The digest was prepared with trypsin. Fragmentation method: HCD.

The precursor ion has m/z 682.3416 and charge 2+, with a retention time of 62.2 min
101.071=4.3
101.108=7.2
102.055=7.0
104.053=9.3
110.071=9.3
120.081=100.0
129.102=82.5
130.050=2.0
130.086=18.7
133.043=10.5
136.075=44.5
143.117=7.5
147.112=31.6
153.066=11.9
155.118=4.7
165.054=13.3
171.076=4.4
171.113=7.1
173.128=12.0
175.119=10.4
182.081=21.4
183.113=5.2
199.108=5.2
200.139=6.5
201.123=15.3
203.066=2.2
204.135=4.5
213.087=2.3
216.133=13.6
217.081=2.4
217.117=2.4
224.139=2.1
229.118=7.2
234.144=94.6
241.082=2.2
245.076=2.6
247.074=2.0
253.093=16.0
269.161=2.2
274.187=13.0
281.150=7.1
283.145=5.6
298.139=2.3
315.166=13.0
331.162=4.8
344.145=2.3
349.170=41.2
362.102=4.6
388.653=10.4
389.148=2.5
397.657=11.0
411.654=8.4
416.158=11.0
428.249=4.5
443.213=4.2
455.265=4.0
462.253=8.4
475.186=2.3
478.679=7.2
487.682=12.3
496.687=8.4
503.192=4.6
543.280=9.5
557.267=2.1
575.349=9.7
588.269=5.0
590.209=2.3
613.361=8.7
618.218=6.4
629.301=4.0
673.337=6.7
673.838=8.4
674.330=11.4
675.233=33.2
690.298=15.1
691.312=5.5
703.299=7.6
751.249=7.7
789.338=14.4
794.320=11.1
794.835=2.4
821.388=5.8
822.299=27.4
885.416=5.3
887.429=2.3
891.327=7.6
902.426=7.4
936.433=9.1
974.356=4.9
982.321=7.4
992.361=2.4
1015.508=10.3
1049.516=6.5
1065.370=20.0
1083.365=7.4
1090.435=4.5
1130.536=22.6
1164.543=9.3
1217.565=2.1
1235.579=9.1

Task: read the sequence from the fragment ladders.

The precursor is at m/z 682.3416, its charge is 2+, and its neutral mass is 1362.669 Da.

Take water plus a proton (19.018) as the start and read the y series from the C-terminus:
y1 147.112: +128.094 = K
y2 234.144: +87.032 = S
y3 349.170: +115.026 = a mass that would fit D
y4 462.253: +113.083 = L/I
y ion 936.433: +474.180 = an unassigned stretch
y ion 1049.516: +113.083 = L/I
y ion 1164.543: +115.027 = D
y ion 1235.579: +71.036 = A
The whole peptide (MH+) lies 128.10 above the last y ion, matching K

The b series is read from the N-terminus and starts from a proton (1.007):
b2 200.139: +199.132 = a gap (could be A + K, in either order)
b3 315.166: +115.027 = D
b4 428.249: +113.083 = L/I
b5 543.280: +115.031 = D
b7 789.338: +246.058 = a gap (could be D + M, in either order)
b8 902.426: +113.088 = L/I
b9 1015.508: +113.082 = L/I
b10 1130.536: +115.028 = a mass that would fit D
b11 1217.565: +87.029 = S
Beyond the last b ion, up to the whole peptide (MH+, less water): 128.10 = K

Combined: KADLD[246.058]LL[115.028]SK. These steps give only the mass of each gap. L is written for L/I.

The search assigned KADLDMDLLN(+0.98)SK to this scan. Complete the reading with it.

- MD: calculated 246.067, observed 246.058
- N(+0.98): calculated 115.027, observed 115.028
The peptide's calculated mass is 1362.670 Da.

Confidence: high, 99%
Fragment matches: {"y1+": 147.112, "y2+": 234.144, "y3+": 349.170, "y4+": 462.253, "y8+": 936.433, "y9+": 1049.516, "y10+": 1164.543, "y11+": 1235.579, "b2+": 200.139, "b3+": 315.166, "b4+": 428.249, "b5+": 543.280, "b7+": 789.338, "b8+": 902.426, "b9+": 1015.508, "b10+": 1130.536, "b11+": 1217.565, "y1-H2O+": 129.102, "y1-NH3+": 130.086, "y2-H2O+": 216.133, "y2-NH3+": 217.117, "y3-H2O+": 331.162, "b2-NH3+": 183.113, "b3-NH3+": 298.139, "a1+": 101.108, "p-H2O++": 673.337, "int. DLD": 344.145, "int. DMD": 362.102, "int. DLDM": 475.186, "Imm-M": 104.053, "p-H2O++ iso1": 673.838}